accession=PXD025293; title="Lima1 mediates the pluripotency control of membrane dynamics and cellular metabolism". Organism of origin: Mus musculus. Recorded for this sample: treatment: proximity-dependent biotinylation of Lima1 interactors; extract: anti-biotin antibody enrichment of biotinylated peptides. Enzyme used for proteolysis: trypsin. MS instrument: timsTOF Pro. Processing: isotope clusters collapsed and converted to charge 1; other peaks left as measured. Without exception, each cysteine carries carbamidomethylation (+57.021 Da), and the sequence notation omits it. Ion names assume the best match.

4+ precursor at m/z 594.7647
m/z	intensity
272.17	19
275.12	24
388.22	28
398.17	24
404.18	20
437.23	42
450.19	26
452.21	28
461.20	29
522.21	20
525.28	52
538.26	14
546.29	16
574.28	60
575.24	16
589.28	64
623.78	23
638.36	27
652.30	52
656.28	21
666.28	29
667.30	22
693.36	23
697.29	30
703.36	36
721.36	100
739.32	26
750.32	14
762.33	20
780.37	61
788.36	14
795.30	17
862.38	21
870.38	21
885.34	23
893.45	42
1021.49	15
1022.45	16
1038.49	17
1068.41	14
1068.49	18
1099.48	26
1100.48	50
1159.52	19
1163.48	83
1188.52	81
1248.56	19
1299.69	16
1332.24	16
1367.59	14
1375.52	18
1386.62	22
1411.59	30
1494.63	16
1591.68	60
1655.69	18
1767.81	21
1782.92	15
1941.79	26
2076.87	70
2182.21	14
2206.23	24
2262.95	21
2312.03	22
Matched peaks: 721.36 (b5) | 1163.48 (y10) | 1188.52 (prec++) | 2076.87 (y17) | 589.28 (y5) | 574.28 (b4) | 1591.68 (y14-CH4SO) | 525.28 (y5-CH4SO) | 437.23 (b3) | 703.36 (b5-H2O) | 697.29 (y12-H2O++) | 1411.59 (y12) | 461.20 (internal WHH) | 452.21 (y4) | 388.22 (y4-CH4SO) | 638.36 (y6-CH4SO) | 1099.48 (y10-CH4SO) | 693.36 (a5) | 2262.95 (y18) | 862.38 (y7) | 272.17 (a2) | 1655.69 (y14) | 546.29 (a4) | 1494.63 (y13-CH4SO) | 1367.59 (b11-H2O)
Candidate peptides:
1. LWHHFPM(+15.99)TFGDECLHM(+15.99)SAK (99%)
Modified residues: oxidation on M7 and oxidation on M16
Chemical formula: C106H150N28O29S3
Mass error: +0.5 ppm
Matched intensity: 53%
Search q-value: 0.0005
Protein's organism: Mus musculus
Neutral mass: 2375.030 Da
Order not fixed by the main ion series: P6-M7, T8-F9, G10-E12, C13-L14, M16-K19